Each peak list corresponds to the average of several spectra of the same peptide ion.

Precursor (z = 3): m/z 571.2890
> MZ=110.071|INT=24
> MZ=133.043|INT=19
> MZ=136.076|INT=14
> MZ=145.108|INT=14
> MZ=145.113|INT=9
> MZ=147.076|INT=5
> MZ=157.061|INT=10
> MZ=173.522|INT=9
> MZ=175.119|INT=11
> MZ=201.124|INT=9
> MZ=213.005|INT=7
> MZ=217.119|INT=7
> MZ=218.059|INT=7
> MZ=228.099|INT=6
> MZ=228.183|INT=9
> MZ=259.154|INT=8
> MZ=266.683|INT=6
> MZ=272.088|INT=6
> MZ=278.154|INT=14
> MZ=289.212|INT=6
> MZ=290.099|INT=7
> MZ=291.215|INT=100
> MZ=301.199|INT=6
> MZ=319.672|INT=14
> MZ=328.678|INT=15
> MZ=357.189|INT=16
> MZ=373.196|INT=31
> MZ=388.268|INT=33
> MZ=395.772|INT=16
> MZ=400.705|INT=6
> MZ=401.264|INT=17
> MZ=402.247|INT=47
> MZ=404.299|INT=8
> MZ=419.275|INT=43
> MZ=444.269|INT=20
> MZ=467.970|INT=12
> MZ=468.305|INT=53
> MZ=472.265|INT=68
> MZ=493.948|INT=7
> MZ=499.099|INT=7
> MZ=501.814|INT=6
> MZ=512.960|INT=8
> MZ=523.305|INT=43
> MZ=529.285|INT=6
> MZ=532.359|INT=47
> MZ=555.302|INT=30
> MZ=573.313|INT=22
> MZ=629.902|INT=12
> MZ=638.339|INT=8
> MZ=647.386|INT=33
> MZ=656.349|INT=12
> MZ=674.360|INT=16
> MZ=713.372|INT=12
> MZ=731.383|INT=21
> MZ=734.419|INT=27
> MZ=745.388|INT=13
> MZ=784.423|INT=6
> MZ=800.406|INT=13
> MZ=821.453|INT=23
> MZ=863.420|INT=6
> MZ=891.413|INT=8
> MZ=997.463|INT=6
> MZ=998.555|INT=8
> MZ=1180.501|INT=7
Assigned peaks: 133.043 imm. C(cam); 145.108 tag ion; 201.124 internal VT; 218.059 internal GC(cam); 259.154 b1; 266.683 y3²⁺; 272.088 internal SSD-H2O; 290.099 internal SSD; 291.215 y1; 373.196 b2; 401.264 y2-H2O; 402.247 y2-NH3; 419.275 y2; 444.269 a3; 472.265 b3; 532.359 y3; 555.302 b4-H2O; 573.313 b4; 647.386 y4; 656.349 b5-H2O; 674.360 b5; 713.372 b6-H2O; 731.383 b6; 734.419 y5; 821.453 y6; 863.420 a7; 891.413 b7; 1180.501 b10
Peptide: (itraq4)-NNVTTGC(cam)SSDLQK(itraq4)
Conf.: 99%
Elemental formula: C63[13C]6H118N20[15N]2O26S | Monoisotopic mass: 1710.8450 Da | Share of listed intensity explained: 60%

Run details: The sample was obtained from Plasmodium falciparum. How were the ions fragmented? By HCD.